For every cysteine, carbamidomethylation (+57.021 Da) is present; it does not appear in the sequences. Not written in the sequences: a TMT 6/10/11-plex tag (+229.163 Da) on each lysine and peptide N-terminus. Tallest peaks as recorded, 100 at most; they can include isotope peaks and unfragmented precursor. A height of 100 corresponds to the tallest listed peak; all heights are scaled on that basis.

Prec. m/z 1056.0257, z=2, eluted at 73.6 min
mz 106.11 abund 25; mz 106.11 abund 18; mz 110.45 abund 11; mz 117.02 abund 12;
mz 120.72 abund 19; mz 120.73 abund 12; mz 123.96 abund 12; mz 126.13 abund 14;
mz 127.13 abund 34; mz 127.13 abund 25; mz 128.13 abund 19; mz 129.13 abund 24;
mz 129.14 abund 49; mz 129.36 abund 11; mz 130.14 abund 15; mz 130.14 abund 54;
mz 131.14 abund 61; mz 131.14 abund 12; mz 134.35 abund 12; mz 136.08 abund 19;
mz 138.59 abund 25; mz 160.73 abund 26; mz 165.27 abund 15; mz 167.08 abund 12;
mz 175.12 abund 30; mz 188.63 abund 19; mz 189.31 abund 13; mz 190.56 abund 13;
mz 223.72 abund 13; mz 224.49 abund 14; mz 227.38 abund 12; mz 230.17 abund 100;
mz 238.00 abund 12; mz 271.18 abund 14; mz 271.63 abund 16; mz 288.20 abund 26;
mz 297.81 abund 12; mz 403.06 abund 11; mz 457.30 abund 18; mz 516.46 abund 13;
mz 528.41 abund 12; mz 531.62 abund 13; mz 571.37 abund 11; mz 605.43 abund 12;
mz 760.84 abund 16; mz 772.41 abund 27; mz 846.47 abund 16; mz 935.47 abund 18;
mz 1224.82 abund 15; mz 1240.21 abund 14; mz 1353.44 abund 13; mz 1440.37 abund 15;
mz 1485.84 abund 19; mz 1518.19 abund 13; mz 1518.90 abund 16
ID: INADEYQSDNTLTELR, highly likely, 90%
Elemental formula: C86[13C]4H144N23[15N]O34
Theoretical neutral mass: 2110.0381 Da
Precursor mass error: -0.6 ppm
Matched intensity: 52%
Backbone bonds with an ion: 6 of 15
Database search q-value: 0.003
What each peak is:
175.12	y1+
288.20	y2+
846.47	y7+
457.30	b2+
772.41	b5+
935.47	b6+
271.18	y2-NH3+
136.08	imm Y
230.17	intact tag
126.13	tag reporter
127.13	tag reporter
127.13	tag reporter
128.13	tag reporter
129.13	tag reporter
129.14	tag reporter
130.14	tag reporter
130.14	tag reporter
131.14	tag reporter
131.14	tag reporter

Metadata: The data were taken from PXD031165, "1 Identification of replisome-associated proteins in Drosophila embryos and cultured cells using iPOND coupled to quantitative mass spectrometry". Species: Drosophila melanogaster. Sample conditions: material: whole embryos; time: 3-5 h after egg laying (post-MZT); extract: iPOND streptavidin pull-down of EdU-labelled nascent chromatin; multiplexed conditions: EdU pulse and thymidine chase replicates. The protease here was trypsin. The experiment used HCD for fragmentation.